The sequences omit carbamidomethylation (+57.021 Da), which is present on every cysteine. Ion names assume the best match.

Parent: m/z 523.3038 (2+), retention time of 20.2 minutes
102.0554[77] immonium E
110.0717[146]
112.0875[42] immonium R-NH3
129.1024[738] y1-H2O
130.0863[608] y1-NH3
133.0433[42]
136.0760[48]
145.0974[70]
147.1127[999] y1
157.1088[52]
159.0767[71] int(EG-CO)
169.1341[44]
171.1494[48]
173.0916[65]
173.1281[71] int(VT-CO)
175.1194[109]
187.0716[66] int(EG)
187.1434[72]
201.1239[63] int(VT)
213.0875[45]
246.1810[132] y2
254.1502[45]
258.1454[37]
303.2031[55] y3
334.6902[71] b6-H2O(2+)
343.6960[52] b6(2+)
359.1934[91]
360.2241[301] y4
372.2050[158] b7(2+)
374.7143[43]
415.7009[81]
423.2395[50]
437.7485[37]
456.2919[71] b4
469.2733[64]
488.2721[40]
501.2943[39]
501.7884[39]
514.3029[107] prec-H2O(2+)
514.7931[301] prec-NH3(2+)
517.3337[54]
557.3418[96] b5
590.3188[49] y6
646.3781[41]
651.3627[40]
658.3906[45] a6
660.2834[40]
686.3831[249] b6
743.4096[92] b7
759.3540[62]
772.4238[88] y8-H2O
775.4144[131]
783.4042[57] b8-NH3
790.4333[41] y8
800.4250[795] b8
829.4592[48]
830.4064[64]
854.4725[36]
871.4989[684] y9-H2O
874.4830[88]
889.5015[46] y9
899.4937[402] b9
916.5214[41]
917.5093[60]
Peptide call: RVTVTEGGVK [0.99]
Modifications: none; Elemental formula: C44H80N14O15; Precursor mass error: +0.3 ppm; Explained intensity: 77%; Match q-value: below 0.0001; Source protein: RNA 2'-O-methyltransferase FBLL1 (FBLL1, A6NHQ2); Protein positions: 134-143; Precursor neutral mass: 1044.593 Da; Stretches of unproven order: T3-V4

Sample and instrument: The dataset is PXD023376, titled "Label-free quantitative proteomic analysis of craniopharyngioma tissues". Taxonomy: Homo sapiens. Frozen tumor tissue digested with trypsin; label-free nanoLC-MS/MS on Ultimate 3000 RSLC with EASY-Spray C18 50 cm column coupled to Q Exactive Plus, data-dependent top-15 HCD acquisition. Recorded for this sample: material: tumor tissue; clinical group: adamantinomatous craniopharyngioma. Proteins were digested with trypsin. Recorded with HCD fragmentation (instrument: Q Exactive Plus).